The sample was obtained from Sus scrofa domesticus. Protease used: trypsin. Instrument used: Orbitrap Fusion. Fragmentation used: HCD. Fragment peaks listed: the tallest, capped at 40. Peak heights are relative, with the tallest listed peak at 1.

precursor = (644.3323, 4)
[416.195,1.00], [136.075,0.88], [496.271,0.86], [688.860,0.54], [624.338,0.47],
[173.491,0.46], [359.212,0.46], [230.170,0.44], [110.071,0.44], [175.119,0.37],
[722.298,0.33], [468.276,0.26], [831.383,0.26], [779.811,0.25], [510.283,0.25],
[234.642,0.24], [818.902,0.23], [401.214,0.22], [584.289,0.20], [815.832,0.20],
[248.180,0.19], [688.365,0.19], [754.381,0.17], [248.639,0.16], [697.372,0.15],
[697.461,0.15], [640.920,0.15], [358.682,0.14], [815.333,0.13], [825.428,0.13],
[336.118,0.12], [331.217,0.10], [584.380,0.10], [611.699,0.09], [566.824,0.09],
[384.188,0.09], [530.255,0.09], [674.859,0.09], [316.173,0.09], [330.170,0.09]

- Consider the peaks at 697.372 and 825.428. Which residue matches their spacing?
  The two peaks differ by 128.056; this matches glutamine (Q), residue mass 128.059.

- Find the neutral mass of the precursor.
  Applying (m/z − 1.00728) × 4 yields 2573.300 Da.

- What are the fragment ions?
  110.071 immonium H
175.119 y1
230.170 cleaved tag
510.283 b5 2+
566.824 b6 2+
584.289 y5
624.338 b7 2+
688.860 b8 2+
697.372 y6
754.381 b9 2+
818.902 b10 2+
825.428 y7

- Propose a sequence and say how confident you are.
  [TMT6plex]-K[TMT6plex]MEGDLN[Deamidated]EMEIQLSHANR - near certain

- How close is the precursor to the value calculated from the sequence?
  Computed m/z 644.3319, giving +0.7 ppm error.

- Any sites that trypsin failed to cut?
  1 left uncut: after K1.

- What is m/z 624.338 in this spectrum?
  m/z 624.338, ion b7 2+, the first 7 residues (KMEGDLN), charge 2+.

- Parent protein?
  Myosin-7 (MYH7, P79293), residues 1617 to 1634 (shared; other genes: 17).